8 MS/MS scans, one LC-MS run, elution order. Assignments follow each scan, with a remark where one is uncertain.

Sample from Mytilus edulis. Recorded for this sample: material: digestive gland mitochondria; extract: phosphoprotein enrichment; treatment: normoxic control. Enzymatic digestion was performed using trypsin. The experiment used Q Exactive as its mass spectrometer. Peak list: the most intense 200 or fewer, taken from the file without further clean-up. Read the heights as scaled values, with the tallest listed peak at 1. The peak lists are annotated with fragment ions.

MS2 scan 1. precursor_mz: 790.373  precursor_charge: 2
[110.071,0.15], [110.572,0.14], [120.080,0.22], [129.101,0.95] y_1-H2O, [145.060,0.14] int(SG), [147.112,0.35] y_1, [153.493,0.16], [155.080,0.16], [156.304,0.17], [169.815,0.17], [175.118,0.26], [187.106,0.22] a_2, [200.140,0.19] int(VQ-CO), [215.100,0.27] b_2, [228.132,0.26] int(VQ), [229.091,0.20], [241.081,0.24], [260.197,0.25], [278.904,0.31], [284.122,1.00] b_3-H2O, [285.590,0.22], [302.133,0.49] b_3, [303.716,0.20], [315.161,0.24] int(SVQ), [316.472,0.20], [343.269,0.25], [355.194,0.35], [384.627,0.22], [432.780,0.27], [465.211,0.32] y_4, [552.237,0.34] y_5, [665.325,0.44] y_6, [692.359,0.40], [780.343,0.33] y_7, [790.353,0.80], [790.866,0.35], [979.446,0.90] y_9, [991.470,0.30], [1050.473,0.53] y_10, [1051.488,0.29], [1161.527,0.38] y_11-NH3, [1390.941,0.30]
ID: VDSVQAAQDLSGC(cam)TK picked at isotope +1
Certainty: 99%

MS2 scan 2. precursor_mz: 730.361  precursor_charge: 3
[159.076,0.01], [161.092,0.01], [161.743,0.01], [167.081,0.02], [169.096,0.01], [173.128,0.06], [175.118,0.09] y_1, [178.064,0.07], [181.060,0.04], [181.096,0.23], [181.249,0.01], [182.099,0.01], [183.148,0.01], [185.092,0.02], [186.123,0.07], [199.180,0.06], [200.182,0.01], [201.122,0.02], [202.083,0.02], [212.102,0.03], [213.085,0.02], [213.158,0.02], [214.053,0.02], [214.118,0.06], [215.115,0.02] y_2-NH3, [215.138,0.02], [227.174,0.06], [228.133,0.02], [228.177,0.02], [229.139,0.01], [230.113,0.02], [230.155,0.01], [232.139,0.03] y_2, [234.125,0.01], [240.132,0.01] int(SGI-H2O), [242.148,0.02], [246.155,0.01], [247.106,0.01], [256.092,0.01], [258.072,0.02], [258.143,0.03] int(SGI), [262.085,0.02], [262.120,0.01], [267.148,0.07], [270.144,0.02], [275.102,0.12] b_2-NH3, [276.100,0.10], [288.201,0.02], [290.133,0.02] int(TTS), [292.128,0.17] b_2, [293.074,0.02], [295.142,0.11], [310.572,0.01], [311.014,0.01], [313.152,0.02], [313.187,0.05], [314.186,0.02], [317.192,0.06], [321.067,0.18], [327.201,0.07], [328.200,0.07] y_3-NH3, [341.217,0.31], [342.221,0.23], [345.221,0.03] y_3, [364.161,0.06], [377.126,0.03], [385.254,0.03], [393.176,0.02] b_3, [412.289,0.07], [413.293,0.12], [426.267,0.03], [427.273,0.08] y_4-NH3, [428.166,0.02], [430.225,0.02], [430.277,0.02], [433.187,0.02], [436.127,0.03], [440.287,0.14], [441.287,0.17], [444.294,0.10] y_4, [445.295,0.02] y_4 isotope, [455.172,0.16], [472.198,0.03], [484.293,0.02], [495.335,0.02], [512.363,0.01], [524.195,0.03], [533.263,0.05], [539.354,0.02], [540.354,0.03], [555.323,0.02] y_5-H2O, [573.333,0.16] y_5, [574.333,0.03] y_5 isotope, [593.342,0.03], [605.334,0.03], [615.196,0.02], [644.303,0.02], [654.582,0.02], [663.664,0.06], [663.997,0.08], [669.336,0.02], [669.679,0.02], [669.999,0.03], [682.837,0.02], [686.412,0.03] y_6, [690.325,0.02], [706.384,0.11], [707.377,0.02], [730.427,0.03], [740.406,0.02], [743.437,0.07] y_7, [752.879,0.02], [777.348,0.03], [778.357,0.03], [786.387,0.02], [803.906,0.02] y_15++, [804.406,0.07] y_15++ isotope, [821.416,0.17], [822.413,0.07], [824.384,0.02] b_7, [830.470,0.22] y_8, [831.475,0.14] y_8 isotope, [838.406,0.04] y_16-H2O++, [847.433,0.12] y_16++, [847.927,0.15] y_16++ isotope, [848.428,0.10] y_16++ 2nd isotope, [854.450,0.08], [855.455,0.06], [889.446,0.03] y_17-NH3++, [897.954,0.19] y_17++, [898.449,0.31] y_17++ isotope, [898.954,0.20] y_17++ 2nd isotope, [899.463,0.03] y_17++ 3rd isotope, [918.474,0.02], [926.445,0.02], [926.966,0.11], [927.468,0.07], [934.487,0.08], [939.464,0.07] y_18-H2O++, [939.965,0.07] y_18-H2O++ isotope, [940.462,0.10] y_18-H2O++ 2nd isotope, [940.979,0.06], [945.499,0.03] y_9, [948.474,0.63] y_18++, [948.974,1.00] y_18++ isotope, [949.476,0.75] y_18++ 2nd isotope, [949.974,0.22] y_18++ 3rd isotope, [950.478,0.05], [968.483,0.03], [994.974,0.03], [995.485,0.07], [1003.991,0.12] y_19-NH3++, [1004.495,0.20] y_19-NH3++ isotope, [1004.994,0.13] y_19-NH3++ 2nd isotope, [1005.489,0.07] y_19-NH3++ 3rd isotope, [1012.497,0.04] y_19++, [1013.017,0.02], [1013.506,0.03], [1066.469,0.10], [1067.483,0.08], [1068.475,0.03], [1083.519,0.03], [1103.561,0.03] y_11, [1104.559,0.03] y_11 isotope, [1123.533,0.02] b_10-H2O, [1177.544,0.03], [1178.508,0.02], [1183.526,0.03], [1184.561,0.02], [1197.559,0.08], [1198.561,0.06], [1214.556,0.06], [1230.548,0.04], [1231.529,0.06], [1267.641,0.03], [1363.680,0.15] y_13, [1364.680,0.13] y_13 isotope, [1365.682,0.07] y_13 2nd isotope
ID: YQTTSSRPYGTDSGIEVLGR picked at isotope +2
Certainty: 99%

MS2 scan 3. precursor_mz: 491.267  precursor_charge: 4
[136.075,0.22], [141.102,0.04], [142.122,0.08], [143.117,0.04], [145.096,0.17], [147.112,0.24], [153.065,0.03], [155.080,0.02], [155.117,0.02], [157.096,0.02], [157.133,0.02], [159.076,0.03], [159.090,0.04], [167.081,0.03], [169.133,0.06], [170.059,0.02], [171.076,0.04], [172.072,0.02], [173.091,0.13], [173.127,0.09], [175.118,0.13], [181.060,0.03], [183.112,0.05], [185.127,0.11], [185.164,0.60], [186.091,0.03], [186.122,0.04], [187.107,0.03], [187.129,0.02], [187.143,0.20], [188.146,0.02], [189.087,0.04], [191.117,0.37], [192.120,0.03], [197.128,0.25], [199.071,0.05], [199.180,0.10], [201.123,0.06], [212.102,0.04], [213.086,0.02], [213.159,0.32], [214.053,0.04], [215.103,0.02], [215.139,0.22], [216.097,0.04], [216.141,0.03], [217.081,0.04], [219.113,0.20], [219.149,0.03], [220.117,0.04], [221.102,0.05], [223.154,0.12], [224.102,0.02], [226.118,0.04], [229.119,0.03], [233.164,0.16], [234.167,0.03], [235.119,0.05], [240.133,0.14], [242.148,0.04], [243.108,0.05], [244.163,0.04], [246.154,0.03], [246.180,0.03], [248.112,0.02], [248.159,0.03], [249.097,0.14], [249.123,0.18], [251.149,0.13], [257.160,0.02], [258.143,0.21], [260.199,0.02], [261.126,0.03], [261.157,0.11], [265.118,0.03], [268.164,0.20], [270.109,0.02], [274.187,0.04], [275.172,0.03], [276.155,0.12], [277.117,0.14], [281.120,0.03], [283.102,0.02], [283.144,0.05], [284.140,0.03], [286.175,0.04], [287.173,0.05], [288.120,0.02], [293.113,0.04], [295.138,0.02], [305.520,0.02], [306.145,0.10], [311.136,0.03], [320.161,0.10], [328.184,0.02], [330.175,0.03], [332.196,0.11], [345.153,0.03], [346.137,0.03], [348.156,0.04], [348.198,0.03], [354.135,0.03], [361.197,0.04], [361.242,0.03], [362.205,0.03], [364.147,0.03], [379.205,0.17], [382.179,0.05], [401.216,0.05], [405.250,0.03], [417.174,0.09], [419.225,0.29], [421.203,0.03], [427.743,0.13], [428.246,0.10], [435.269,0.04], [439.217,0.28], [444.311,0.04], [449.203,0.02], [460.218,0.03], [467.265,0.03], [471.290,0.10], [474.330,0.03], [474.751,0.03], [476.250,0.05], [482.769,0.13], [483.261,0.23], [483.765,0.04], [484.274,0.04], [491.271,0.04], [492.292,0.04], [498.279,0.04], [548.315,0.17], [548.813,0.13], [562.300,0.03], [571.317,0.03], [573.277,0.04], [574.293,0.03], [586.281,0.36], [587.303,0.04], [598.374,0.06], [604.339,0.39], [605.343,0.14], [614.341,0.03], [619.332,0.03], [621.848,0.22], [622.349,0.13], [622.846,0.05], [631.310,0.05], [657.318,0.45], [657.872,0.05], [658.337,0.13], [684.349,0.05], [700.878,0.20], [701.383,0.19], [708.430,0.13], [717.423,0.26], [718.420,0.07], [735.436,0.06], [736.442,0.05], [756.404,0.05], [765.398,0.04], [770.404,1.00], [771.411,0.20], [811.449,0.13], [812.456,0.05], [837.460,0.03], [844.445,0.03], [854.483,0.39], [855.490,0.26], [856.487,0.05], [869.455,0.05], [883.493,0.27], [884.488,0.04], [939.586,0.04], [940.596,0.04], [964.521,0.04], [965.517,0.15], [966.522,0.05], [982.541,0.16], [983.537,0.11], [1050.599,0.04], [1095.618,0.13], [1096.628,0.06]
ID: unknown

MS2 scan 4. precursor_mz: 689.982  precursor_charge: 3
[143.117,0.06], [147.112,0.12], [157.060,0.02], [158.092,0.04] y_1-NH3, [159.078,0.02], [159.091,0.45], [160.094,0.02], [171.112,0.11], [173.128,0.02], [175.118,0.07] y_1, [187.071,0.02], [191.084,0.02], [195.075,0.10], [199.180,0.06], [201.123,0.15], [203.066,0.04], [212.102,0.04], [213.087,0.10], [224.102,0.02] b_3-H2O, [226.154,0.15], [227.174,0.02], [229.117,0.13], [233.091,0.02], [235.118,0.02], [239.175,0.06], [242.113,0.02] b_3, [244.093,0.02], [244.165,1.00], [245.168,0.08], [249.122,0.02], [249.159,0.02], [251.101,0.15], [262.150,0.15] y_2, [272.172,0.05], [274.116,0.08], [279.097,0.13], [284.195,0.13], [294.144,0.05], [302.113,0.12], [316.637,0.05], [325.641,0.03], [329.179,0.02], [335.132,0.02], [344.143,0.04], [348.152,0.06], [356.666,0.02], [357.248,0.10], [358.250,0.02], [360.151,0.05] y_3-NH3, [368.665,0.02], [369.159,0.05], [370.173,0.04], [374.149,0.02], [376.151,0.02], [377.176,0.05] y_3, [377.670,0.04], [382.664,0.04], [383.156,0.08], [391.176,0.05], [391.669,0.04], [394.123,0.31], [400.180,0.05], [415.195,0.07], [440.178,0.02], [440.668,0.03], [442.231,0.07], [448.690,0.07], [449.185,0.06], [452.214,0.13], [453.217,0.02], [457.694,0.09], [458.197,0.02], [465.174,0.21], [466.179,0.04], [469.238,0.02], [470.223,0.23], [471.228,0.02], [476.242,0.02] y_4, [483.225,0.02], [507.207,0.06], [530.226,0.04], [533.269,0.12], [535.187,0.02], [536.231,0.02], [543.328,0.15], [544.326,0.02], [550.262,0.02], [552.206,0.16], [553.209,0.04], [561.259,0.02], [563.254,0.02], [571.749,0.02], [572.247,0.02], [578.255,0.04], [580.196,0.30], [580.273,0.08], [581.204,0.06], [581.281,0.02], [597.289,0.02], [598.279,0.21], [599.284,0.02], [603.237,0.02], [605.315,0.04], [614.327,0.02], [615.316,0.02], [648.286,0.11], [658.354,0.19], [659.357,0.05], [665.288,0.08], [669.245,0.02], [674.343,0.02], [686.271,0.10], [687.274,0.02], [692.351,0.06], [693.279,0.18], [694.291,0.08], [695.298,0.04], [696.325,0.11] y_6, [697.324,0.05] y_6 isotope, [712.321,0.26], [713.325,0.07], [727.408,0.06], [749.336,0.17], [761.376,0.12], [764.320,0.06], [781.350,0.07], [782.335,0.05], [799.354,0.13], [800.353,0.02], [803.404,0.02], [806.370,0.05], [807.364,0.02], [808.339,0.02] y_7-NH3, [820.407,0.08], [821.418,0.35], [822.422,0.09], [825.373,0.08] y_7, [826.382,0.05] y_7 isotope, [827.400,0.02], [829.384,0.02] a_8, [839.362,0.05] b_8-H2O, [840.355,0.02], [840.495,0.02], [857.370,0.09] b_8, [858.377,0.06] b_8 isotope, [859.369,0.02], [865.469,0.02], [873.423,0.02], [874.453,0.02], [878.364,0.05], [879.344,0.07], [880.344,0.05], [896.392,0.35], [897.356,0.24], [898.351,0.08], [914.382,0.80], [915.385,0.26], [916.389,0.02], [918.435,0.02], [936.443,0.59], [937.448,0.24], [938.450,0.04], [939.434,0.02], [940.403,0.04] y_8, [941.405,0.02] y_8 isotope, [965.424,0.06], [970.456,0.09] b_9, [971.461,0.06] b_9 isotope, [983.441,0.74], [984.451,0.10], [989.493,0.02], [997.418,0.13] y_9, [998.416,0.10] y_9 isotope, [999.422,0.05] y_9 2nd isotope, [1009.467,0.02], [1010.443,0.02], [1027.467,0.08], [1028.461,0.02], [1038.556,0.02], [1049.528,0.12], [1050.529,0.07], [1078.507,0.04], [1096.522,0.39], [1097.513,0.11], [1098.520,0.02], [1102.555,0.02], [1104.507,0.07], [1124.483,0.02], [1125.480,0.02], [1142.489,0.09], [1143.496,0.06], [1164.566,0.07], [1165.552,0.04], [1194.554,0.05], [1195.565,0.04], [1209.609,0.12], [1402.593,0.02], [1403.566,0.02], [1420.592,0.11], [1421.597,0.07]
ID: GSPHYDSLLVGDEGYVDSR picked at isotope +2
Certainty: 90%

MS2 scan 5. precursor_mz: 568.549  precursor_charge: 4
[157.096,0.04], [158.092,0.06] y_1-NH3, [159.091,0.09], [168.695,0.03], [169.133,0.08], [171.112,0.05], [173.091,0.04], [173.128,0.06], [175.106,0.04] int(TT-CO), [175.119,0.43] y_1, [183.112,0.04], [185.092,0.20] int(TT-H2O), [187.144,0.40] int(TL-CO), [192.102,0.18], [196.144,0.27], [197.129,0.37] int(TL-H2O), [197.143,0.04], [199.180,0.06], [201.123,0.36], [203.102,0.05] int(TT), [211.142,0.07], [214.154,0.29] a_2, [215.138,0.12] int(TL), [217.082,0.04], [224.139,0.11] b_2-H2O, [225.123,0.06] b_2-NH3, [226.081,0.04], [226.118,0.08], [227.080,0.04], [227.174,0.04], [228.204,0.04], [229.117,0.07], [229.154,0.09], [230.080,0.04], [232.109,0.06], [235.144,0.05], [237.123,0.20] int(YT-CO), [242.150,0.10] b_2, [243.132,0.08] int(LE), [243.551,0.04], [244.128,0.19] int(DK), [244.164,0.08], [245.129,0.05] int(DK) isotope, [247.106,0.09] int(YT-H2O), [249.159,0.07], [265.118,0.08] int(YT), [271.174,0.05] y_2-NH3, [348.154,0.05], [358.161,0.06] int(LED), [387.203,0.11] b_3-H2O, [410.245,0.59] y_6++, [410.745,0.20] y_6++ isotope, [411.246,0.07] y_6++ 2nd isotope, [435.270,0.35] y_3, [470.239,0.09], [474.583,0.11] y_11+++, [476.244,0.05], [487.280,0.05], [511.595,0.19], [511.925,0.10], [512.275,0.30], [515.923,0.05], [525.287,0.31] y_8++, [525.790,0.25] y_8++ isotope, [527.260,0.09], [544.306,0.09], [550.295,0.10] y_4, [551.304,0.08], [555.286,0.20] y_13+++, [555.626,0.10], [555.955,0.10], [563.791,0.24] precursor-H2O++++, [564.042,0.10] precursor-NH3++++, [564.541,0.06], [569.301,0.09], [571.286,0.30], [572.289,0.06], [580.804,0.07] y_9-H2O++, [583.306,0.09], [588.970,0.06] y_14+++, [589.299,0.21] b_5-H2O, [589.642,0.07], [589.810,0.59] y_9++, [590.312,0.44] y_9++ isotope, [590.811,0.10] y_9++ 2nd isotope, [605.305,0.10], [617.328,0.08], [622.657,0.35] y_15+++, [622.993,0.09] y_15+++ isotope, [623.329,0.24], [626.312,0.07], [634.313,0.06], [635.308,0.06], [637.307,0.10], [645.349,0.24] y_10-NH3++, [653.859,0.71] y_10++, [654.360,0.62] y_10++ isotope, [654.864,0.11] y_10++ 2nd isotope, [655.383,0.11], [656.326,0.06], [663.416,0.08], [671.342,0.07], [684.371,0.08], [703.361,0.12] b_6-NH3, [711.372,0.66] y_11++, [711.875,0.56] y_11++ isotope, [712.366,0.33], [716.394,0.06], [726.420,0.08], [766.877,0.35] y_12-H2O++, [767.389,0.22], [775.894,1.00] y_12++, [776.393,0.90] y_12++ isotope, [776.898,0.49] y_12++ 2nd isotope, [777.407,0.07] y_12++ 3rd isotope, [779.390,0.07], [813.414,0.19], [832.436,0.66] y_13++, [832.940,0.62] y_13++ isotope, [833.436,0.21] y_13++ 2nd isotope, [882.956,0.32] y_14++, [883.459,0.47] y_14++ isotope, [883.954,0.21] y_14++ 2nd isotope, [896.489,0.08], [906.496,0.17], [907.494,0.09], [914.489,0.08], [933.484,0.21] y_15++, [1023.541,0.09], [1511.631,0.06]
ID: QLYTTLEDKETELRDFIR picked at isotope +1
Certainty: 99%

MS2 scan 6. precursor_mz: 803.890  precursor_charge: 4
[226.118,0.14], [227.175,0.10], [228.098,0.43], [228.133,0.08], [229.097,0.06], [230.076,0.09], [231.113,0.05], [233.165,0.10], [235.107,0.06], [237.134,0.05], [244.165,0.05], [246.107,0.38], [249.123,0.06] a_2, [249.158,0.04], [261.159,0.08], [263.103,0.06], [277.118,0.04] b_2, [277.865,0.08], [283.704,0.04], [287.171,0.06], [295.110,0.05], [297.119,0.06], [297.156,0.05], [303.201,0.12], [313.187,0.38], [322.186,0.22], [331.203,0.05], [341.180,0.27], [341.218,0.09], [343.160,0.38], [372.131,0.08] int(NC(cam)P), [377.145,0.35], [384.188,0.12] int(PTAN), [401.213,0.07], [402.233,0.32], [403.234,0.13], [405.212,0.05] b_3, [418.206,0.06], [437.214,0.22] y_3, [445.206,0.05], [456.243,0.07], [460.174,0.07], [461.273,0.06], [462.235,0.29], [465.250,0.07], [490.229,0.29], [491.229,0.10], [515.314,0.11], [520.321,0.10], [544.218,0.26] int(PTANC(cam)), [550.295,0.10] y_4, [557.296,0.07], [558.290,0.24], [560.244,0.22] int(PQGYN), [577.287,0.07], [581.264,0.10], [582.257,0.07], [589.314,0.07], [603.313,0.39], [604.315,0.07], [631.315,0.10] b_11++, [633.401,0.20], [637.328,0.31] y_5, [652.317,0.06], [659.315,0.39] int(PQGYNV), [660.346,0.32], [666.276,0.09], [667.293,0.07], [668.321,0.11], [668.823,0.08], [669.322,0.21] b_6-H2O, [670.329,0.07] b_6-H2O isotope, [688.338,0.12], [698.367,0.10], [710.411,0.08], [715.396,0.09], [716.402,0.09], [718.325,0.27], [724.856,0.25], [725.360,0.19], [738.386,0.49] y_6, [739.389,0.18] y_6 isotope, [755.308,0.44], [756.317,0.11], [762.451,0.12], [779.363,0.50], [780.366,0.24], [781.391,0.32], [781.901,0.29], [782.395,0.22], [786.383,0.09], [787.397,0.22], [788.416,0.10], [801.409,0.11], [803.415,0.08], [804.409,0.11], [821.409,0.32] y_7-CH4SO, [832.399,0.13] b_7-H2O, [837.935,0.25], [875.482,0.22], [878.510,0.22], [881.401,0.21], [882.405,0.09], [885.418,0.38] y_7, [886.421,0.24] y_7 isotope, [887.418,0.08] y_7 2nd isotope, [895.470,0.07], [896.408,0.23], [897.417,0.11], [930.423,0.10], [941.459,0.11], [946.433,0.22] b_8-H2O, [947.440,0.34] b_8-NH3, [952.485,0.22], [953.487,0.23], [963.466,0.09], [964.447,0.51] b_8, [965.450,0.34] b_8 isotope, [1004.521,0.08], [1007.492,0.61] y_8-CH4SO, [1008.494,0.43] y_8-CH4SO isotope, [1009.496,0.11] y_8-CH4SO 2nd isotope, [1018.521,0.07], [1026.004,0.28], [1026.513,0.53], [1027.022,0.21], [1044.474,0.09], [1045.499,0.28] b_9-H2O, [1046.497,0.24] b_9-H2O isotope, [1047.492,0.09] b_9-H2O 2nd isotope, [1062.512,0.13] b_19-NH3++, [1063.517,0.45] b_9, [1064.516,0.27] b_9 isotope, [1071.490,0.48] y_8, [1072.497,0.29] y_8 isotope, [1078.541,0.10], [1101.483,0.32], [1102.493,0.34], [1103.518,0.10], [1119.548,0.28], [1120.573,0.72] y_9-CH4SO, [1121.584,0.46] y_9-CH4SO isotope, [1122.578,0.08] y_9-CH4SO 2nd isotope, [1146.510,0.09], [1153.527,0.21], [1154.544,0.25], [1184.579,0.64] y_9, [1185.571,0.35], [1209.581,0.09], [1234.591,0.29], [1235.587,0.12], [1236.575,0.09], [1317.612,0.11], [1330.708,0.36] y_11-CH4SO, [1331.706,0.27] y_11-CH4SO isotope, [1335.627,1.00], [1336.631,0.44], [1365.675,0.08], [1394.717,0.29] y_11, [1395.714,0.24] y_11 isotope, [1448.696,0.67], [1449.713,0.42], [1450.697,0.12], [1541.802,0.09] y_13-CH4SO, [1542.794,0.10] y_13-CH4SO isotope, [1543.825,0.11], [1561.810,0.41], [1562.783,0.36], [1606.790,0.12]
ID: EFKPQGYNVPTANC(cam)PNPILWM(ox)TSLFDR picked at isotope +1
Certainty: 75%
Lower-ranked matches: EFKPQGYNVPTANC(cam)PN(deam)PILWM(ox)TSLFDR (confidence 10%)

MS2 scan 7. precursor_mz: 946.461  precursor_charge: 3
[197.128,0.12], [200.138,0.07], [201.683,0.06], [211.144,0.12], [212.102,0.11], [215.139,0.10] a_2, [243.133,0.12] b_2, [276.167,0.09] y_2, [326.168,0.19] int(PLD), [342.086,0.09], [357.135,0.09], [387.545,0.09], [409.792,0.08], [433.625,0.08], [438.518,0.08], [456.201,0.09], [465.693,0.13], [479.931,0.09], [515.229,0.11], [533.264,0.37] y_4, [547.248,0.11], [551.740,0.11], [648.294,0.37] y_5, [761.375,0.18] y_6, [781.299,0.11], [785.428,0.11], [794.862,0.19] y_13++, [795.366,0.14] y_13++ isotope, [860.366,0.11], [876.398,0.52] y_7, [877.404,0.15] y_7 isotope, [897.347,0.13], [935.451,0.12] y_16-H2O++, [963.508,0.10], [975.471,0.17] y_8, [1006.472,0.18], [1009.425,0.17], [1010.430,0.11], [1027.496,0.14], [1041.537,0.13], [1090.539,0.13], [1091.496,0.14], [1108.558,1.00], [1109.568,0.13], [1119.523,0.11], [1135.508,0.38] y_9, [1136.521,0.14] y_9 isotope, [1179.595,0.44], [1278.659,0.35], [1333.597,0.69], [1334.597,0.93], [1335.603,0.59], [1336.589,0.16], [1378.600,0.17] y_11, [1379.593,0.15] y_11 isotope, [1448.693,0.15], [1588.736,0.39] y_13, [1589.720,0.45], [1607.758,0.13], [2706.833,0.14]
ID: EILTTEYVEGLPLDQC(cam)VDLDQETR picked at isotope +1
Certainty: 90%

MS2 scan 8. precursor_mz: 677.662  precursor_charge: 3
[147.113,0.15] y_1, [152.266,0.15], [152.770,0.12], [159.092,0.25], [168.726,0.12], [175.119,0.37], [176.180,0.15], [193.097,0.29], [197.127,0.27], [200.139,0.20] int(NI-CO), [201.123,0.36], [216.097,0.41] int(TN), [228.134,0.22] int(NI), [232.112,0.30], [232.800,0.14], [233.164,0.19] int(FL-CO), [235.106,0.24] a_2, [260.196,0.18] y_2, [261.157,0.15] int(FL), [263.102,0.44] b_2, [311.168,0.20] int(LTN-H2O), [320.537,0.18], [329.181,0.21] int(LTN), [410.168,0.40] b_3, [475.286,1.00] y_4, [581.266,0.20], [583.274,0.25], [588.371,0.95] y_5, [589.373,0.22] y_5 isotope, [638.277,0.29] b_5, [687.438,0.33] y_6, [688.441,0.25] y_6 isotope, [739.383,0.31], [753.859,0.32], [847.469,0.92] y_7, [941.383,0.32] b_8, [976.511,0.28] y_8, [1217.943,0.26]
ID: FDFLDSTDIEC(cam)VLTNIK picked at isotope +1
Certainty: 99%